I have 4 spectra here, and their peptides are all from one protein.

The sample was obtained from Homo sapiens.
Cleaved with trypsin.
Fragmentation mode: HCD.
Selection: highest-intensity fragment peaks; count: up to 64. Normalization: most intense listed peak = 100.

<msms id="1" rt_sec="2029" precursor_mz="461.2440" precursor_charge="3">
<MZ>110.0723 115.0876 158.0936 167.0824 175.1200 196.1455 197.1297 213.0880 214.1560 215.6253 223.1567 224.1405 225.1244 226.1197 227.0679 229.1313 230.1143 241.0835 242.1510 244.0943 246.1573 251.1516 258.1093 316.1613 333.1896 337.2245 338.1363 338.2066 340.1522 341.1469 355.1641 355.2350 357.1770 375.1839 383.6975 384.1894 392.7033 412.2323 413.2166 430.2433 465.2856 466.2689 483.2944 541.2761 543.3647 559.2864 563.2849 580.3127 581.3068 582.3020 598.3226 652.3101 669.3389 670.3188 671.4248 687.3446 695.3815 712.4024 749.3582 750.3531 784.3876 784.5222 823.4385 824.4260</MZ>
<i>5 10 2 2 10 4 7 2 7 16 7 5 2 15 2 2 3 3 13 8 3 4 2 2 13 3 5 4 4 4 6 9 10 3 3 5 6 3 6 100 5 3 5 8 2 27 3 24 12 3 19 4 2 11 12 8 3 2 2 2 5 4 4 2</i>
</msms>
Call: QLLQDPQEPSAR
Certainty: near certain, 99%
Also possible: none in contention
Peak identities: 158.0936 [y1-NH3], 175.1200 [y1], 213.0880 [int(DP)], 214.1560 [a2], 215.6253 [y4 2+], 224.1405 [b2-H2O], 225.1244 [b2-NH3], 226.1197 [int(PQ)], 229.1313 [y2-NH3], 230.1143 [int(QE-CO)], 242.1510 [b2], 244.0943 [int(QD)], 246.1573 [y2], 258.1093 [int(QE)], 316.1613 [y3-NH3], 333.1896 [y3], 337.2245 [b3-H2O], 338.2066 [b3-NH3], 341.1469 [int(QDP)], 355.1641 [int(PQE)], 355.2350 [b3], 357.1770 [int(LQD)], 383.6975 [y7-H2O 2+], 384.1894 [y7-NH3 2+], 392.7033 [y7 2+], 412.2323 [y4-H2O], 413.2166 [y4-NH3], 430.2433 [y4], 465.2856 [b4-H2O], 466.2689 [b4-NH3], 483.2944 [b4], 541.2761 [y5-H2O], 559.2864 [y5], 580.3127 [b5-H2O], 598.3226 [b5], 669.3389 [y6-H2O], 670.3188 [y6-NH3], 687.3446 [y6], 695.3815 [b6], 823.4385 [b7]

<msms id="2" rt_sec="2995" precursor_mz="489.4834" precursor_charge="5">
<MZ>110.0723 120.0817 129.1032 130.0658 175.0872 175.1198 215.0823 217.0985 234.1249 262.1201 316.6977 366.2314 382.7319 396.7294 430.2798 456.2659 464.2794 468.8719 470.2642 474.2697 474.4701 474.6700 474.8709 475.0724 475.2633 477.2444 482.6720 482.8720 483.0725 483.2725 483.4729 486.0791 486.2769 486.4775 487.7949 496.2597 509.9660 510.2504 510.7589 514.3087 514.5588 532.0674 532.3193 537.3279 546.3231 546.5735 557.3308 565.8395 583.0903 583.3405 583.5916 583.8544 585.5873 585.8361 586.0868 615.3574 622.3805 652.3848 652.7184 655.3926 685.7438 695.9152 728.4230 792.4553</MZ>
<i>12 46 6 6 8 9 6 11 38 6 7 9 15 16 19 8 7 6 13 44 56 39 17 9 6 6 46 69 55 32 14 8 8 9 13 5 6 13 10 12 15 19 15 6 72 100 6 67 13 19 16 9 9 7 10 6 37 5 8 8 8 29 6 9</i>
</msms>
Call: NFGAVLRSAHFLGVDKVITSRR
Certainty: near certain, 99%
Also possible: none in contention
Peak identities: 110.0723 [H immonium], 120.0817 [F immonium], 175.1198 [y1], 234.1249 [a2], 262.1201 [b2], 316.6977 [y5 2+], 366.2314 [y6 2+], 430.2798 [y7 2+], 464.2794 [y12 3+], 486.0791 [precursor-NH3 5+], 486.2769 [precursor-NH3 5+ 13C], 486.4775 [precursor-NH3 5+ 13C2], 487.7949 [y8 2+], 509.9660 [y13 3+], 537.3279 [y9 2+], 557.3308 [y10-NH3 2+], 565.8395 [y10 2+], 615.3574 [y5-NH3], 622.3805 [y11 2+], 652.3848 [y17 3+], 652.7184 [y17 3+ 13C], 695.9152 [y12 2+]

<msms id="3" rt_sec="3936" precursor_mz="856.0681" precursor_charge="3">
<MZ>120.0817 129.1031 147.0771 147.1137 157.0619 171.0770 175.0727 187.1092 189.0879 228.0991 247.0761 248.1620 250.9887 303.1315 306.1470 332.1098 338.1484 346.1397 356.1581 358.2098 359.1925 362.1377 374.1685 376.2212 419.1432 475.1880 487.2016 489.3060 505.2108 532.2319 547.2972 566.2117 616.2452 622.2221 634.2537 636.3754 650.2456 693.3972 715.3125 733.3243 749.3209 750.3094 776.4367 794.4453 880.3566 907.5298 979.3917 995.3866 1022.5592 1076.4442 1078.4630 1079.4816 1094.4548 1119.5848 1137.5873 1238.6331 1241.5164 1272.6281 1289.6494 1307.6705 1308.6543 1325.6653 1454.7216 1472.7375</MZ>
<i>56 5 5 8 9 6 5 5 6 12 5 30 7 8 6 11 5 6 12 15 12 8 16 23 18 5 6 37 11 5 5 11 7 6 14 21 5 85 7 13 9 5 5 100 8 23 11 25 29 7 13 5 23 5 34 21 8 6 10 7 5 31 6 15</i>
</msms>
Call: SSAGAMEVM(+15.99)DVFSTDDLTGFLQTK
Certainty: near certain, 99%
Also possible: none in contention
Peak identities: 120.0817 [F immonium], 129.1031 [y1-H2O], 147.0771 [a2], 147.1137 [y1], 157.0619 [b2-H2O], 171.0770 [int(ST-H2O)], 175.0727 [b2], 189.0879 [int(ST)], 228.0991 [b3-H2O], 248.1620 [y2], 303.1315 [b4], 306.1470 [int(TGF)], 332.1098 [int(TDD)], 356.1581 [b5-H2O], 358.2098 [y3-H2O], 359.1925 [y3-NH3], 362.1377 [int(VM(+15.99)D)], 374.1685 [b5], 376.2212 [y3], 419.1432 [int(STDD)], 487.2016 [b6-H2O], 489.3060 [y4], 505.2108 [b6], 616.2452 [b7-H2O], 634.2537 [b7], 636.3754 [y5], 693.3972 [y6], 715.3125 [b8-H2O], 733.3243 [b8], 776.4367 [y7-H2O], 794.4453 [y7], 880.3566 [b9], 907.5298 [y8], 995.3866 [b10], 1022.5592 [y9], 1076.4442 [b11-H2O], 1094.4548 [b11], 1119.5848 [y10-H2O], 1137.5873 [y10], 1238.6331 [y11], 1241.5164 [b12], 1325.6653 [y12], 1454.7216 [y13-H2O], 1472.7375 [y13]

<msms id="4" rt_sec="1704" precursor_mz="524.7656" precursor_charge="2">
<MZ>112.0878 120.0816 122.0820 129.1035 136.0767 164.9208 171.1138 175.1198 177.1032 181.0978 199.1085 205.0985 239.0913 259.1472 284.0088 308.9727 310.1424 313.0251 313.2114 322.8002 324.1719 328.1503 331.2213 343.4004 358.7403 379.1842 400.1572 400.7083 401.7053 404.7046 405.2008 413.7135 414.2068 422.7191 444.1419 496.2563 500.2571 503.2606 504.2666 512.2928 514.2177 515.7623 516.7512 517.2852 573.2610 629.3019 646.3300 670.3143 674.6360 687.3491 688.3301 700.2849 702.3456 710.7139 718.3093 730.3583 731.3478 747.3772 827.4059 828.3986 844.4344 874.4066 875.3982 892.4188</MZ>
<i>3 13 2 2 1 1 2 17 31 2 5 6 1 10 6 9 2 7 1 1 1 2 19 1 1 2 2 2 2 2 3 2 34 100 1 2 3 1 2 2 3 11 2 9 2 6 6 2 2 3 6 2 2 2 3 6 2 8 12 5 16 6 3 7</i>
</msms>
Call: GFPTEGERR
Certainty: near certain, 99%
Also possible: none in contention
Peak identities: 112.0878 [R-NH3 immonium], 120.0816 [F immonium], 171.1138 [int(PT-CO)], 175.1198 [y1], 177.1032 [a2], 181.0978 [int(PT-H2O)], 199.1085 [int(PT)], 205.0985 [b2], 259.1472 [y4 2+], 310.1424 [int(PTE-H2O)], 313.2114 [y2-H2O], 328.1503 [int(PTE)], 331.2213 [y2], 413.7135 [y7-H2O 2+], 414.2068 [y7-NH3 2+], 422.7191 [y7 2+], 496.2563 [y8 2+], 500.2571 [y4-NH3], 514.2177 [int(PTEGE)], 515.7623 [precursor-H2O 2+], 517.2852 [y4], 629.3019 [y5-NH3], 646.3300 [y5], 670.3143 [int(PTEGER)], 718.3093 [b7], 730.3583 [y6-NH3], 747.3772 [y6], 827.4059 [y7-NH3], 844.4344 [y7], 874.4066 [b8]

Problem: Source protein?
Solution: rRNA methyltransferase 1, mitochondrial (MRM1, Q6IN84).

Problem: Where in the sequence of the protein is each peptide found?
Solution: NFGAVLRSAHFLGVDKVITSRR (158-179), SSAGAMEVMDVFSTDDLTGFLQTK (191-214), GFPTEGERR (309-317), QLLQDPQEPSAR (318-329).

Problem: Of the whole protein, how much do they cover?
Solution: The protein has 353 residues and they cover 67 of them (19%).